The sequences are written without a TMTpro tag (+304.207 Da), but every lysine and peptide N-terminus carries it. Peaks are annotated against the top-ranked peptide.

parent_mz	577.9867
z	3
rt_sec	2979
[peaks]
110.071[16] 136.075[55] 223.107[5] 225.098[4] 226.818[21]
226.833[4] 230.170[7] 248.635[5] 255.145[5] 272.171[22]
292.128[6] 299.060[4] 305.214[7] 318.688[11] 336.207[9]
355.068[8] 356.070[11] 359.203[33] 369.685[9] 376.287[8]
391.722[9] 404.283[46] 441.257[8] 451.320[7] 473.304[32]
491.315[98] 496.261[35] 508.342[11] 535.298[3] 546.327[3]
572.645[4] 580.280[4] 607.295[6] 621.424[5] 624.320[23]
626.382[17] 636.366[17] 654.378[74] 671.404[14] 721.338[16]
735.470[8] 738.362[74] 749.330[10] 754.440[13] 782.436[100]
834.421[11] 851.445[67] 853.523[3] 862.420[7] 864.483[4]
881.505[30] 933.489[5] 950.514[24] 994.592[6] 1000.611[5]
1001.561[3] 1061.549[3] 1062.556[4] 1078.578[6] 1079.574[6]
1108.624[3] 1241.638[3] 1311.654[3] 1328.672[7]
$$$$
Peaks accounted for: 272.171 y2, 359.203 y3, 496.261 y4, 248.635 y4 2+, 624.320 y5, 738.362 y6, 369.685 y6 2+, 851.445 y7, 950.514 y8, 1078.578 y9, 1241.638 y10, 1328.672 y11, 404.283 b1, 491.315 b2, 654.378 b3, 782.436 b4, 881.505 b5, 994.592 b6, 1108.624 b7, 255.145 y2-NH3, 607.295 y5-NH3, 721.338 y6-NH3, 834.421 y7-NH3, 933.489 y8-NH3, 1061.549 y9-NH3, 473.304 b2-H2O, 636.366 b3-H2O, 864.483 b5-NH3, 376.287 a1, 626.382 a3, 754.440 a4, 225.098 internal-HS, 292.128 internal-YQ, 110.071 imm H, 136.075 imm Y, 305.214 intact tag, 1079.574 y9 M+1
Likeliest peptide: VSYQVLNQHSPR (high, 99%)
Modifications: only the fixed ones
Formula: C70[13C]7H123N21[15N]2O22
Precursor mass error: -0.3 ppm
Explained intensity: 82%
Bond coverage: 10 of 11
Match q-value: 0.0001

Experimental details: The sample was digested using trypsin. The instrument used was Orbitrap Fusion Lumos.